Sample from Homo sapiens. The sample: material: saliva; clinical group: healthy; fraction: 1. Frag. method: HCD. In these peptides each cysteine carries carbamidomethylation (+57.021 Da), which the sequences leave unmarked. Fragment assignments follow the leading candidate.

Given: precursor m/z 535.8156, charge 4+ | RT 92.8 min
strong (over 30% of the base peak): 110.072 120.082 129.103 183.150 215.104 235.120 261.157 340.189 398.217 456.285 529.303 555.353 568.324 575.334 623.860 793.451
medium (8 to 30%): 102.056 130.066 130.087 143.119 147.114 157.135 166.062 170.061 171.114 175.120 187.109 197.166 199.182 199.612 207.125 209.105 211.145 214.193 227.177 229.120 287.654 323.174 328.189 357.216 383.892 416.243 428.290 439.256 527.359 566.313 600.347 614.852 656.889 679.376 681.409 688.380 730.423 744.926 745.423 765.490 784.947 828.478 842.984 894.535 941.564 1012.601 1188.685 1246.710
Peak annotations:
  147.114 y(1) +K
  261.157 y(3) +GG
  398.217 y(4) +H
  199.612 y(4)²⁺
  568.324 y(6) +GI
  681.409 y(7) +L
  828.478 y(8) +F
  941.564 y(9) +L
  1012.601 y(10) +A
  575.334 y(11)²⁺ +H
  383.892 y(11)³⁺
  1246.710 y(12) +P
  623.860 y(12)²⁺
  416.243 y(12)³⁺
  688.380 y(13)²⁺ +E
  744.926 y(14)²⁺ +I
  793.451 y(15)²⁺ +P
  529.303 y(15)³⁺
  842.984 y(16)²⁺ +V
  357.216 b(3) +KID
  456.285 b(4) +V
  555.353 b(5) +V
  765.490 b(7) +PI
  894.535 b(8) +E
  600.347 b(11)²⁺ +PHA
  656.889 b(12)²⁺ +L
  730.423 b(13)²⁺ +F
  129.103 y(1)-H2O
  130.087 y(1)-NH3
  187.109 y(2)-NH3
  679.376 y(13)-H2O²⁺
  340.189 b(3)-NH3
  439.256 b(4)-NH3
  214.193 a(2)
  428.290 a(4)
  527.359 a(5)
  143.119 internal LG-CO
  171.114 internal LG
  183.150 internal PI-CO
  207.125 internal PH-CO
  209.105 internal HA
  211.145 internal PI
  215.104 internal DV
  229.120 internal ID
  235.120 internal PH
  328.189 internal IDV
  566.313 internal PHALF
  102.056 E immonium
  110.072 H immonium
  120.082 F immonium
  745.423 y(14)²⁺ iso1
Call: KIDVVPIEPHALFLGIHGGK [confident]
Modifications: none | Chemical formula: C101H162N26O25 | Precursor mass error: +6.0 ppm | Matched intensity: 88% | Backbone bonds with an ion: 15 of 19 | Species: Homo sapiens | Neutral mass: 2139.233 Da | Stretches of unproven order: K1-D3, G15-I16